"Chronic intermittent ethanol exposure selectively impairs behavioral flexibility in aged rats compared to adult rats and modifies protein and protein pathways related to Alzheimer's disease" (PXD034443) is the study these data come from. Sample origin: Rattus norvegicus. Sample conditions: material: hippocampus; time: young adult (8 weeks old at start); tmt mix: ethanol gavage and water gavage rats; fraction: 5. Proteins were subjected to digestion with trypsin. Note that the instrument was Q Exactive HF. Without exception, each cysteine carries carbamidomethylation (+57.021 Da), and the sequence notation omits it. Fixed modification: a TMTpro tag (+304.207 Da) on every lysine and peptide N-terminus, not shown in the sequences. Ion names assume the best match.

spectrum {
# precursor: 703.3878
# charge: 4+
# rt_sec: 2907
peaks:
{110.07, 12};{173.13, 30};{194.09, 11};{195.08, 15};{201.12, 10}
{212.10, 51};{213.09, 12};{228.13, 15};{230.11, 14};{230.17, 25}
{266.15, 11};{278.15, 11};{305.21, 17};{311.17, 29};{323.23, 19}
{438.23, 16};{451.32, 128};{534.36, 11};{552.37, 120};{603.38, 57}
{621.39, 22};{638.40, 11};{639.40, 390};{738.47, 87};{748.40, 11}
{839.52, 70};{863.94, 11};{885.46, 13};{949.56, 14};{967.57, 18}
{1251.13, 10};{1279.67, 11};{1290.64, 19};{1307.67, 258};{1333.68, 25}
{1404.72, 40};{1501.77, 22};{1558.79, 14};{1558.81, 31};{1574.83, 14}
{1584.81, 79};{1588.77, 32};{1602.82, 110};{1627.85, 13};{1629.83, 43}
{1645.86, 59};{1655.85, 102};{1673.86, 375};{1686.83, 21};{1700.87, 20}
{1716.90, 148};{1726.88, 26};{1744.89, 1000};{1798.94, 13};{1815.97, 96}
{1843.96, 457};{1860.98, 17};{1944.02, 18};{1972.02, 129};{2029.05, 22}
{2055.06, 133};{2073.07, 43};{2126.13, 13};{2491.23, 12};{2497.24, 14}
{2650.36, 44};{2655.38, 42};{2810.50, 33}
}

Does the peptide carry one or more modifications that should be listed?
None to report.

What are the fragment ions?
173.13,int(TV-CO)
201.12,int(TV)
212.10,int(NP)
228.13,int(VQ)
230.11,int(QT)
305.21,whole tag
438.23,int(PPTAA)
451.32,y1
534.36,y2-H2O
552.37,y2
621.39,y3-H2O
639.40,y3
738.47,y4
839.52,y5
863.94,b14-H2O(2+)
949.56,y6-H2O
967.57,y6
1279.67,a9
1290.64,b9-NH3
1307.67,b9
1404.72,b10
1501.77,b11
1574.83,a12
1584.81,b12-H2O
1602.82,b12
1645.86,a13
1655.85,b13-H2O
1673.86,b13
1716.90,a14
1726.88,b14-H2O
1744.89,b14
1815.97,a15
1843.96,b15
1944.02,a16
1972.02,b16
2055.06,b17-H2O
2073.07,b17

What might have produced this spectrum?
1. TGQEYRPGNPPTAAVQTVSTK - 0.99

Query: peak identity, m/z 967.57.
The signal at m/z 967.57 is annotated y6: the last 6 residues (QTVSTK), charge 1+.

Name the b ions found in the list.
b9, b10, b11, b12, b13, b14, b15, b16 and b17.

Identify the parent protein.
Bifunctional glutamate/proline--tRNA ligase (Eprs1, A0A8I6GJ92), residues 802 to 822; number of other genes with the same peptide: 1.

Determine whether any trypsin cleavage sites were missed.
No missed cleavages.